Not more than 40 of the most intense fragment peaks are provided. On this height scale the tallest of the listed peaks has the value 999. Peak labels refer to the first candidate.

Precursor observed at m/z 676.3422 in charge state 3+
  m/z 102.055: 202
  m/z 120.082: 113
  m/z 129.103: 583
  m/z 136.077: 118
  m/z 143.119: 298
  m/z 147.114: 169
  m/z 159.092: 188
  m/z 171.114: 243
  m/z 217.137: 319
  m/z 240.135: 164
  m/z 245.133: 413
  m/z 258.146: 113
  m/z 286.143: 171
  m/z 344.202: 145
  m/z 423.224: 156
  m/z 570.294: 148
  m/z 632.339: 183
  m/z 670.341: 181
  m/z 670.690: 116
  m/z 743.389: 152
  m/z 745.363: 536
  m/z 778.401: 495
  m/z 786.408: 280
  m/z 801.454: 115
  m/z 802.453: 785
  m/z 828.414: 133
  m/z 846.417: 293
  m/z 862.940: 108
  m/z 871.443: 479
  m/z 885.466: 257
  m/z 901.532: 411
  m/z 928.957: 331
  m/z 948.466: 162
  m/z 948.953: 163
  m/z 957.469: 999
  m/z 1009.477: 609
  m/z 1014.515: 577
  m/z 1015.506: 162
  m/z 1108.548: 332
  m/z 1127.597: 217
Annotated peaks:
| m/z | ion |
|---|---|
| 147.114 | y1 +K |
| 423.224 | y3 +FE |
| 570.294 | y4 +F |
| 778.401 | y12(2+) |
| 871.443 | y13(2+) +W |
| 928.957 | y14(2+) +D |
| 957.469 | y15(2+) +G |
| 171.114 | b2 +LG |
| 286.143 | b3 +D |
| 129.103 | y1-18 |
| 948.466 | y15-18(2+) |
| 948.953 | y15-17(2+) |
| 143.119 | a2 |
| 258.146 | a3 |
| 670.341 | precursor-18(3+) |
| 102.055 | immonium E |
| 120.082 | immonium F |
| 159.092 | immonium W |
Peptide candidates:
* LGDWAERIGW[Oxidation]EKFFEK (55%)
Observed mass: 2026.005 Da

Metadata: The sample analysed here came from Desulfofundulus sp. TPOSR. The sample: strain: TPOSR (DSM 110707); genome: GCF_011393055.1; material: cells; treatment: lactate (20 mM) as electron donor; time: mid-exponential phase. The proteins underwent trypsin digestion. Instrument: Orbitrap Exploris 480 (fragmentation by HCD).